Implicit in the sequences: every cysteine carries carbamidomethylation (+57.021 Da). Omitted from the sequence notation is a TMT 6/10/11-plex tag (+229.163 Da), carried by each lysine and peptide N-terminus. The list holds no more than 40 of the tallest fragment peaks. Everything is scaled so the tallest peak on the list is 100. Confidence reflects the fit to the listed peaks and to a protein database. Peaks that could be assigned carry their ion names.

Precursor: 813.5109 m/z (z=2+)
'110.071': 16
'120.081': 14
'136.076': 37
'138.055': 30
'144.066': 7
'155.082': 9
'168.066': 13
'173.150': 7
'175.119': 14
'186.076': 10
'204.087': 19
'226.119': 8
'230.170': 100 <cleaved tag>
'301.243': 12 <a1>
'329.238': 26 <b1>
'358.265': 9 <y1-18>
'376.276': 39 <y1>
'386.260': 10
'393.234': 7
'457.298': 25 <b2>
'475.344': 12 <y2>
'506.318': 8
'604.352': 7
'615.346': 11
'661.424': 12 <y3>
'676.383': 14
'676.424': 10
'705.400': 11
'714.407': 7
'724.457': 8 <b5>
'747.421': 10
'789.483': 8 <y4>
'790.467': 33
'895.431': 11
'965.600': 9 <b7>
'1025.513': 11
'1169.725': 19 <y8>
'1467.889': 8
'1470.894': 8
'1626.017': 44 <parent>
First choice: VQPGLLQWVK [high]
PTMs: only the fixed ones; Formula: C72[13C]8H130N16[15N]2O17; Theoretical neutral mass: 1625.0070 Da; Mass error: +0.1 ppm; Protein's organism: Homo sapiens; Precursor neutral mass: 1625.007 Da

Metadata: The origin of the sample is Homo sapiens. Recorded for this sample: material: esophageal biopsy; multiplexed: Barrett's esophagus, paired adjacent normal and non-Barrett's control biopsies. Enzyme used for proteolysis: trypsin. Data were collected on Q Exactive HF-X. Fragment peaks have been charge-reduced to 1+ wherever their charge could be determined.